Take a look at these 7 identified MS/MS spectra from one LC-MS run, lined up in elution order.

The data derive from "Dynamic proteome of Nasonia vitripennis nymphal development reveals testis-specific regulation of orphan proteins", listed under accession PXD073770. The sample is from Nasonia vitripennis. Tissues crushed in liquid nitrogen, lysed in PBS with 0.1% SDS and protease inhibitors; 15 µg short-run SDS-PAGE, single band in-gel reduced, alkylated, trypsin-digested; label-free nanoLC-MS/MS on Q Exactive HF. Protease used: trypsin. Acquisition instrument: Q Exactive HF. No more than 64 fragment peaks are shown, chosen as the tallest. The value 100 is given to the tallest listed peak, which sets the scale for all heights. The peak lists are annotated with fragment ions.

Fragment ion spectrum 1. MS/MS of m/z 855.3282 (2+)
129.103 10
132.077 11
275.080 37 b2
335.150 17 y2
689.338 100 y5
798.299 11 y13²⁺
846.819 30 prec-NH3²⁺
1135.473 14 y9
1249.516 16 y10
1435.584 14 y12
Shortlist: {"NC[+57.0215]ADNSDEDPEKC[+57.0215]R": "probable, 90%"}
Calculated monoisotopic mass: 1708.6417 Da
Precursor neutral mass: 1708.642 Da

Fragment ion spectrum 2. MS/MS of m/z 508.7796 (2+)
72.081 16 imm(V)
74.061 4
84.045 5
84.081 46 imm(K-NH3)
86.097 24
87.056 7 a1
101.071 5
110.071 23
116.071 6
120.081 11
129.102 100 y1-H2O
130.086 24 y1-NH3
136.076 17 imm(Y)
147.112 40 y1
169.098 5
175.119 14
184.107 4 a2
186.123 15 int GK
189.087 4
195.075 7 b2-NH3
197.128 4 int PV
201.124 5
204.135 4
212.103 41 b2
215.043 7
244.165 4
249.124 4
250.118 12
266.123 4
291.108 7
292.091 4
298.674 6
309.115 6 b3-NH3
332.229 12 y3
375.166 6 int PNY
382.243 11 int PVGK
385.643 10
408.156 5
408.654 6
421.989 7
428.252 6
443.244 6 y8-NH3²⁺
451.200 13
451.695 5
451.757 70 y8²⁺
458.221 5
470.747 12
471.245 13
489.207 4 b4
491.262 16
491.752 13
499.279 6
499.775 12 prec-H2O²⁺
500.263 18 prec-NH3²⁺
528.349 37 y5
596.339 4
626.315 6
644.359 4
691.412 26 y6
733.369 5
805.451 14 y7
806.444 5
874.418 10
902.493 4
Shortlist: {"NPNYPVGKK": "confident, 99%"}
Calculated monoisotopic mass: 1015.5451 Da
Precursor neutral mass: 1015.545 Da

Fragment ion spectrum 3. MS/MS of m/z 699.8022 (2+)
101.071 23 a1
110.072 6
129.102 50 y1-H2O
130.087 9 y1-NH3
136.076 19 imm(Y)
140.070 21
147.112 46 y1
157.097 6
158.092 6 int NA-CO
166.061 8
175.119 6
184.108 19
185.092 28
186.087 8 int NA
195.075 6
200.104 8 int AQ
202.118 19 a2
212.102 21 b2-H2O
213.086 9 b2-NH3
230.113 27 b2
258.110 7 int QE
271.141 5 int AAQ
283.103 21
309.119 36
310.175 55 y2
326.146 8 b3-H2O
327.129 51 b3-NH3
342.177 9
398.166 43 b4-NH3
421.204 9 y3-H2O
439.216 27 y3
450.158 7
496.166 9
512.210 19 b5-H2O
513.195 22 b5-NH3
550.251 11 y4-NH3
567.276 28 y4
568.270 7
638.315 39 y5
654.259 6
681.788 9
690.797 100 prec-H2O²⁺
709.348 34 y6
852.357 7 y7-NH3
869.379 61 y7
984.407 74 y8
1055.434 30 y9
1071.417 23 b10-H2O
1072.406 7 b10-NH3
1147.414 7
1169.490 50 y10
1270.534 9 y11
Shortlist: {"QTNADC[+57.0215]AAQEYK": "confident, 99%"}
Calculated monoisotopic mass: 1397.5881 Da
Precursor neutral mass: 1397.590 Da

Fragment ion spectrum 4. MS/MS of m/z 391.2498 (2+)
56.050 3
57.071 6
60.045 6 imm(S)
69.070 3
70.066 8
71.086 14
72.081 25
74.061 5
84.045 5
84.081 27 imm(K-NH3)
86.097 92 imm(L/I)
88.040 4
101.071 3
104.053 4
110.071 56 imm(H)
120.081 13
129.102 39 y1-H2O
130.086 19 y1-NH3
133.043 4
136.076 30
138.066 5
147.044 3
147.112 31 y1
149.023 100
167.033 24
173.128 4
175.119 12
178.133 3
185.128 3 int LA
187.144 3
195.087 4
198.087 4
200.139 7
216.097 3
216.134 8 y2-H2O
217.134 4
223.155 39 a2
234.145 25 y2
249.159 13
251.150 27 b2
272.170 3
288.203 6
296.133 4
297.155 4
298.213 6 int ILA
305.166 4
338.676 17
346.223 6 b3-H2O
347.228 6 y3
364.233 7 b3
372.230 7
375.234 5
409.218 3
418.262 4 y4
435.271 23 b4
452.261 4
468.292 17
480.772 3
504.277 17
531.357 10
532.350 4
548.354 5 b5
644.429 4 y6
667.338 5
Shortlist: {"HILAISK": "confident, 99%"}
Calculated monoisotopic mass: 780.4858 Da
Precursor neutral mass: 780.485 Da

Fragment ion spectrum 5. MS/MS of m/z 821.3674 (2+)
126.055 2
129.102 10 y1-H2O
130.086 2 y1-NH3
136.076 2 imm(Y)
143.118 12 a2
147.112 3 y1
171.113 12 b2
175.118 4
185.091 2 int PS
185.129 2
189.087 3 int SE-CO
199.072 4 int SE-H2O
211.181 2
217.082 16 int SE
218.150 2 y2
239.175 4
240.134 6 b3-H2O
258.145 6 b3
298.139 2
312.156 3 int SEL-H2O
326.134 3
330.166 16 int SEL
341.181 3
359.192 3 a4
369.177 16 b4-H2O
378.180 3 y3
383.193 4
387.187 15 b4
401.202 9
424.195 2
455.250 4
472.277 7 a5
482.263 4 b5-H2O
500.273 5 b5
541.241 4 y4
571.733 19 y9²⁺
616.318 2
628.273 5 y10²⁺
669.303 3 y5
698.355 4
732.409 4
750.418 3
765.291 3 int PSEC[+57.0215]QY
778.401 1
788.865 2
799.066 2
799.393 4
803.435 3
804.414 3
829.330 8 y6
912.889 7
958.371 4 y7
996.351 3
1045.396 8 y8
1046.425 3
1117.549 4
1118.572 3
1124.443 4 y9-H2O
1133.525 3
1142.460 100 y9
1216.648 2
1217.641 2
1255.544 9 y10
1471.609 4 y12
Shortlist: {"AVSELPSEC[+57.0215]QYC[+57.0215]AK": "confident, 99%"}
Calculated monoisotopic mass: 1640.7174 Da
Precursor neutral mass: 1640.720 Da

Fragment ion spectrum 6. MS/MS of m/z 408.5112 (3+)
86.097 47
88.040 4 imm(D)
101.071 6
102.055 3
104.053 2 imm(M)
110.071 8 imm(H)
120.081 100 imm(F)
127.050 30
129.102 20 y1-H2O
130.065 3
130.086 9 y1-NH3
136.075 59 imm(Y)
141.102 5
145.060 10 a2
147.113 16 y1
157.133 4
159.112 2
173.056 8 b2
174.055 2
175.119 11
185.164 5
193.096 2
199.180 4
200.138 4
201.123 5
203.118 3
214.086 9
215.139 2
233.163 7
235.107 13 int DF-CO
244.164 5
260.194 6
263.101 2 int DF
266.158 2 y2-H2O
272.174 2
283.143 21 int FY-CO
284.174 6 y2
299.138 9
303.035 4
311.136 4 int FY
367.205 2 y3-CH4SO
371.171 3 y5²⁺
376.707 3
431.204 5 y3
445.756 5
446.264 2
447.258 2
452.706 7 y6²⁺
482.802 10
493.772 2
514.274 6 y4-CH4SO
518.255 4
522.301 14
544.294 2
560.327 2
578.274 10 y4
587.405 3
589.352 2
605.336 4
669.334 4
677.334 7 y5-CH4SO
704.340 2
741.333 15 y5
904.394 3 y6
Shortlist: {"GDFYYFM[+15.9949]HK": "confident, 99%"}
Calculated monoisotopic mass: 1222.5117 Da
Precursor neutral mass: 1222.512 Da

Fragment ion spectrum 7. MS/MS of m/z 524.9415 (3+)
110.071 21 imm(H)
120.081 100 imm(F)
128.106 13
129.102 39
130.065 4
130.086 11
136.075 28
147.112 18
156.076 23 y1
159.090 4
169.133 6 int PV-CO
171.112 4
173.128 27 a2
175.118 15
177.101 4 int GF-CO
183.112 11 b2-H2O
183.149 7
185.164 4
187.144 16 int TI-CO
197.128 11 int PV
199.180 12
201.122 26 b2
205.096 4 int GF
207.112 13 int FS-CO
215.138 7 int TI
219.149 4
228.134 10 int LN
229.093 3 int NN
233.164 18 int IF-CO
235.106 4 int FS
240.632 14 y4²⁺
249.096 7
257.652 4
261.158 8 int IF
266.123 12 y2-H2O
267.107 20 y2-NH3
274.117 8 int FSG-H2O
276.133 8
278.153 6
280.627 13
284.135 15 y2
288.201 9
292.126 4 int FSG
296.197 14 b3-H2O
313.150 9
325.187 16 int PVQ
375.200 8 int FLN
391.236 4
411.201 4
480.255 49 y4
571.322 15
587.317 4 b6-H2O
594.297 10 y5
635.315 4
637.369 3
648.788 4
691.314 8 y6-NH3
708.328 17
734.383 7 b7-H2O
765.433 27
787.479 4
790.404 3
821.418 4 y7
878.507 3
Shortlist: {"VTIFSGFLNNPVQH": "probable, 90%"}
Calculated monoisotopic mass: 1571.8096 Da
Precursor neutral mass: 1571.803 Da